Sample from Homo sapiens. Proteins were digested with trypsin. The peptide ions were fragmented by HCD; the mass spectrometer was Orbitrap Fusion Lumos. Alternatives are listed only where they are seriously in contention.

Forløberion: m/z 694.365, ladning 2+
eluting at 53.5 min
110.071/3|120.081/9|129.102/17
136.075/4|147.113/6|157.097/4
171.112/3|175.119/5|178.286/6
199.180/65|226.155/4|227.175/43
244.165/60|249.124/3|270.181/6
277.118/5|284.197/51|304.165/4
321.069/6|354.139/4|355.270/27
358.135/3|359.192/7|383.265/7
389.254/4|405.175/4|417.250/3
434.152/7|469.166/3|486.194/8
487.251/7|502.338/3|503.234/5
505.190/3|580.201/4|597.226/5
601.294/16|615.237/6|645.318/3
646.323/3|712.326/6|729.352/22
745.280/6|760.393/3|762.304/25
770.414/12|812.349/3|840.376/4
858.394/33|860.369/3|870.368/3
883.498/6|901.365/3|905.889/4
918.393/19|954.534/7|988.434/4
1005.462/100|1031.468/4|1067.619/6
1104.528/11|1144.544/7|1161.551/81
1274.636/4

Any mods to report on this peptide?
No, none.

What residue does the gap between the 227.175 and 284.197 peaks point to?
The spacing of 57.022 matches glycine (G), whose residue mass is 57.021.

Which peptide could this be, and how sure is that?
LLGVFEQNQDPK
Confidence: 0.99

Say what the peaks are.
120.081 = immonium F, 129.102 = y(1)-H2O, 147.113 = y(1), 157.097 = internal GV, 171.112 = internal LG, 199.180 = a(2), 226.155 = y(2)-H2O, 227.175 = b(2), 244.165 = y(2), 249.124 = internal FE-CO, 270.181 = internal LGV, 277.118 = internal FE, 284.197 = b(3), 304.165 = internal GVF, 355.270 = a(4), 358.135 = internal NQD, 359.192 = y(3), 383.265 = b(4), 405.175 = internal FEQ, 417.250 = internal LGVF, 486.194 = internal QNQD, 487.251 = y(4), 503.234 = y(8)^2, 601.294 = y(5), 712.326 = y(6)-NH3, 729.352 = y(6), 770.414 = b(7)-NH3, 840.376 = y(7)-H2O, 858.394 = y(7), 988.434 = y(8)-NH3, 1005.462 = y(8), 1104.528 = y(9), 1161.551 = y(10), 1274.636 = y(11)

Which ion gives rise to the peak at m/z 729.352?
The annotation at m/z 729.352 is y(6), which stands for the last 6 residues (QNQDPK), charge 1+.

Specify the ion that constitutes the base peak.
What appears at m/z 1005.462 is y(8), namely the last 8 residues (FEQNQDPK), charge 1+.